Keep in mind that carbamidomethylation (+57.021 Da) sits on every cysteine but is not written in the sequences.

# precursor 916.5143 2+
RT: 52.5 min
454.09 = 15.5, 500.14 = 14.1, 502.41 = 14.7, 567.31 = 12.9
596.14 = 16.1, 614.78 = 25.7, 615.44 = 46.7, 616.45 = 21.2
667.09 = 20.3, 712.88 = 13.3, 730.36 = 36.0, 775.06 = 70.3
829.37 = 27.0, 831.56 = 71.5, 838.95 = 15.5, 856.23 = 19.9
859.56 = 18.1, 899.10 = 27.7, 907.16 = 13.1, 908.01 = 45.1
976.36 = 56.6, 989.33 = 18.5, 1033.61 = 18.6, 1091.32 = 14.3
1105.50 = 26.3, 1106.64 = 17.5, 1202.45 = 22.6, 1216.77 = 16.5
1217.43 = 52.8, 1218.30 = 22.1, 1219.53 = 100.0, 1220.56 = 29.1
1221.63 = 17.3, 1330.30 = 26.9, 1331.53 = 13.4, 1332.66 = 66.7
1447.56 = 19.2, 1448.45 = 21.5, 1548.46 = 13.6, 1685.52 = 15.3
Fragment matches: y4 = 502.41, y5 +I = 615.44, y6 +D = 730.36, y7 +V = 829.37, y8 +F = 976.36, y9 +E = 1105.50, y10 +N = 1219.53, y11 +I = 1332.66, y11^2+ = 667.09, y12 +D = 1447.56, y13 +T = 1548.46, y13^2+ = 775.06, y14^2+ +I = 831.56, b5 = 500.14, b8 +INE = 856.23, b11 +FVD = 1217.43, b12 +I = 1330.30, y10-NH3 = 1202.45, p-H2O^2+ = 907.16, y5 13C = 616.45, y9 13C = 1106.64, b11 13C = 1218.30, y10 13C = 1220.56, y12 13C = 1448.45
Matches:
- LGITDINEFVDILNKK, probability 99%
Modified residues: none
Molecular formula: C83H138N20O26
Precursor mass error: +2.7 ppm
Explained intensity: 73%
Bond coverage: 11 of 15
Measured neutral mass: 1831.014 Da
Order taken from the database: L1-G2, L13-K16

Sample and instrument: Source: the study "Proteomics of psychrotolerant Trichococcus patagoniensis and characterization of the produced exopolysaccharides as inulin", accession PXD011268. organism=Trichococcus patagoniensis. The sample: strain: DSM 18806T; material: cells; treatment: growth at 30 °C; extract: French press lysate, in-gel tryptic digest; fraction: gel slice b. Enzymatic digestion was performed using trypsin. Instrument: LTQ Orbitrap (fragmentation by CID). Fragment tolerance: 0.5 m/z.